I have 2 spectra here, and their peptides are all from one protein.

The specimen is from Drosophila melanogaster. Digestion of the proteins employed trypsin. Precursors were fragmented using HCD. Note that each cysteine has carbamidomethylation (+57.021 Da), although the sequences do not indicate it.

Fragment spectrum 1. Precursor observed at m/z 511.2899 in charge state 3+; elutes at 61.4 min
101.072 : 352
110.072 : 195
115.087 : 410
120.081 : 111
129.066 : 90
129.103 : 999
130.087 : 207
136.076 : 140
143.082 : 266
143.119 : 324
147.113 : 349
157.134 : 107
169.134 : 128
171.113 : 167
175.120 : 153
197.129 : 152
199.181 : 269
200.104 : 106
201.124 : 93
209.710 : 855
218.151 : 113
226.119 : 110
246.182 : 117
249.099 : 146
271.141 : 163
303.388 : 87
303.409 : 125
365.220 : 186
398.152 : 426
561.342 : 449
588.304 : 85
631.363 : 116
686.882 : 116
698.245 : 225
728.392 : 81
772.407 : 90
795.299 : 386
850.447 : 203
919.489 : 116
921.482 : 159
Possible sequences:
* AAQLTKDDKPVFAK	confident
Annotation: 101.072 Q immonium; 115.087 a2; 120.081 F immonium; 129.103 y1-H2O; 130.087 y1-NH3; 143.082 b2; 147.113 y1; 201.124 y2-NH3; 218.151 y2; 271.141 b3; 365.220 y3; 561.342 y5; 631.363 y11 2+; 686.882 y12-NH3 2+; 728.392 b7; 919.489 y8

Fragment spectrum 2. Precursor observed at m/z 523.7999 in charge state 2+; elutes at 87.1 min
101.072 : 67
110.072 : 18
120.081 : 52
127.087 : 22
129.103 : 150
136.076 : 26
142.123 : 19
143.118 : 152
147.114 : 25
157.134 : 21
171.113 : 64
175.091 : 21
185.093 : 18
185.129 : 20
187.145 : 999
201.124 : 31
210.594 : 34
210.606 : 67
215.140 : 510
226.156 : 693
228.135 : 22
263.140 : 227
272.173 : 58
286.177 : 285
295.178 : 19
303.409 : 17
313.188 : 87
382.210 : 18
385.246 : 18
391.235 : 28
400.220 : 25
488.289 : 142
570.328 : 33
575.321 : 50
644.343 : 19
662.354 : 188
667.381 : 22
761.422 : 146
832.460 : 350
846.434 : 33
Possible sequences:
* TLAVSSPKPF	confident
Annotation: 120.081 F immonium; 143.118 int(AV-CO); 157.134 int(LA-CO); 171.113 int(AV); 185.093 int(SP); 185.129 int(LA); 187.145 a2; 215.140 b2; 226.156 int(PK); 263.140 y2; 286.177 b3; 295.178 int(SPK-H2O); 313.188 int(SPK); 385.246 b4; 391.235 y3; 400.220 int(SSPK); 488.289 y4; 575.321 y5; 644.343 y6-H2O; 662.354 y6; 761.422 y7; 832.460 y8

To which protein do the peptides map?
Delta(3,5)-Delta(2,4)-dienoyl-CoA isomerase, mitochondrial (Dmel\CG9577, Q9W5W8).

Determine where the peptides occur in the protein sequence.
TLAVSSPKPF (42-51), AAQLTKDDKPVFAK (298-311).

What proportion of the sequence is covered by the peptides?
They cover 8% of the protein, 24 of its 312 residues.